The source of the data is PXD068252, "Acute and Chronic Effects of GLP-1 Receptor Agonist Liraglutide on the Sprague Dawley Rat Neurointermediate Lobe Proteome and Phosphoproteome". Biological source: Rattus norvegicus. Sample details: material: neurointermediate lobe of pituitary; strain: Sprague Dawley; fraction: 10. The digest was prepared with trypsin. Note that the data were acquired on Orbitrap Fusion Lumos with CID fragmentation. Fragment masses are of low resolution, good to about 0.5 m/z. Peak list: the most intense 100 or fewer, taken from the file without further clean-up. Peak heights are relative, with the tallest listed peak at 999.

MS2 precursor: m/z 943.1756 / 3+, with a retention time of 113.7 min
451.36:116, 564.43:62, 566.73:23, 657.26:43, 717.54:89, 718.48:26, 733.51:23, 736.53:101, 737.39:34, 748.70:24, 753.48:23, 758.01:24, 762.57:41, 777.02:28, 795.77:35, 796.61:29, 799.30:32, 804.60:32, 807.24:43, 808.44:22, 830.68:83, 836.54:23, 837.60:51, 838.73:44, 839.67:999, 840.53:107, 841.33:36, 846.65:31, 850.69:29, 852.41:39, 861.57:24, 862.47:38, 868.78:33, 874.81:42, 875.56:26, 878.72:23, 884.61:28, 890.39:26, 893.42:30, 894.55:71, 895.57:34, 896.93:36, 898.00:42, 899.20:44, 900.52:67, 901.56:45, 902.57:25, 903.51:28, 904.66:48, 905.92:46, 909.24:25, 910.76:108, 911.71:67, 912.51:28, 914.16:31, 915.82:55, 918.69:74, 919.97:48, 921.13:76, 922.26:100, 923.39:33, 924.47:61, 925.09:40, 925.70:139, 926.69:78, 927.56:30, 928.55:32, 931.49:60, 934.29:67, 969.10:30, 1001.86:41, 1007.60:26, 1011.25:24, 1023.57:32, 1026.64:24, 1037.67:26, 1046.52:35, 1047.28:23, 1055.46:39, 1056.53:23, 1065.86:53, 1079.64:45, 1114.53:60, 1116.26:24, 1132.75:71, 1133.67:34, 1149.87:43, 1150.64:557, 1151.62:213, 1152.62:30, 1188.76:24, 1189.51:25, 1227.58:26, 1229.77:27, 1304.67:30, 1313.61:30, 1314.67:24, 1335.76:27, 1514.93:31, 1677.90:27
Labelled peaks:
451.36 y1
564.43 y2
736.53 y4
837.60 y5
762.57 y11²⁺
1677.90 y13
839.67 y13²⁺
717.54 b4
1079.64 b7
1150.64 b8
1304.67 b10
1514.93 b12
830.68 y13-H2O²⁺
737.39 y4 M+1
1151.62 b8 M+1
Top hit: [+304.2071]-LSLVC[+57.0215]DSAPGPITM[+15.9949]DLTGDLK[+304.2071]
Confidence: 99%
Other possibilities: n/a
PTMs: a TMTpro tag on the N-terminus, carbamidomethylation on C5, oxidation on M14 and a TMTpro tag on K21
Mass error: +1.6 ppm
Share of listed intensity explained: 42%
Backbone bonds with an ion: 9 of 20
From protein: Rho GDP dissociation inhibitor beta (Arhgdib, A0A8I5ZXI2)
Location: 114-134
Neutral mass: 2826.505 Da
Stretches of unproven order: L1-V4, C5-S7, P9-G10, P11-I12, T13-L16, G18-D19